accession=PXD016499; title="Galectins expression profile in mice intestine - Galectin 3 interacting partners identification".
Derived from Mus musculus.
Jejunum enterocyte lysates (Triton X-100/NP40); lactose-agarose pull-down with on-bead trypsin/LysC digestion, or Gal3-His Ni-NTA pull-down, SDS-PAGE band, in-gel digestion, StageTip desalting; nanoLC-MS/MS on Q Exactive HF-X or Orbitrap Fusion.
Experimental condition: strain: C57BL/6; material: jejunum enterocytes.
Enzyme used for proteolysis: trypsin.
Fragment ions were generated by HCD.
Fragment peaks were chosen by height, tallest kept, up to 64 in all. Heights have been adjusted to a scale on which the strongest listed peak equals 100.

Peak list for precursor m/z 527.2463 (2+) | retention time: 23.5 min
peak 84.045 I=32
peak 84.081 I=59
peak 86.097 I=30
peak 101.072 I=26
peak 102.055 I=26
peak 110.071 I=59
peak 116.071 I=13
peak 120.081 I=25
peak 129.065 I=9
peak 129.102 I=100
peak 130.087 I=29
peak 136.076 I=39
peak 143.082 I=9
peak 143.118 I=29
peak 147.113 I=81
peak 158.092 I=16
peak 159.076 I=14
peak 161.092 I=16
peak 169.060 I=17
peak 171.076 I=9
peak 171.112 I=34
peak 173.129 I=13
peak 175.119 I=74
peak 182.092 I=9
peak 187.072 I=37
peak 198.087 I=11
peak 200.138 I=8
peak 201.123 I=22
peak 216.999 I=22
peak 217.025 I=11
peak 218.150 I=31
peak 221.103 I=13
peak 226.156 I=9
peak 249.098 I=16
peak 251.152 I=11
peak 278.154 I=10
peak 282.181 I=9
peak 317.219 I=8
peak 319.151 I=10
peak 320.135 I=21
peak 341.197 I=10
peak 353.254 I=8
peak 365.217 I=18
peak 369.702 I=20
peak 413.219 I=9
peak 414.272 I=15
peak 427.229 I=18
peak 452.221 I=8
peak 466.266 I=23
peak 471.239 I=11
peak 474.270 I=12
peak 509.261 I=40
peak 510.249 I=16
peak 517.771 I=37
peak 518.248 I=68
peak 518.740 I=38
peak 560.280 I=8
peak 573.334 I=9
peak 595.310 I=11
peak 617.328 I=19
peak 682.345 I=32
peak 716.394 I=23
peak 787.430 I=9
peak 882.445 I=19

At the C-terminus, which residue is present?
Residue: lysine (K).

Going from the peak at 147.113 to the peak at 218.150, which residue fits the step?
Delta = 71.037; match: alanine (A) (residue mass 71.037).

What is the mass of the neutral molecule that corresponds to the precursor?
1052.478 Da, from (m/z − 1.00728) × 2.

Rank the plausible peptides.
QGGESETFAK
Match confidence: firm

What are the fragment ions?
immonium E-H2O	84.045
immonium K-NH3	84.081
a1	101.072
immonium E	102.055
immonium F	120.081
y1-H2O	129.102
y1-NH3	130.087
y1	147.113
a2	158.092
b2-NH3	169.060
y2-H2O	200.138
y2-NH3	201.123
y2	218.150
y3	365.217
y4	466.266
y5	595.310
y6	682.345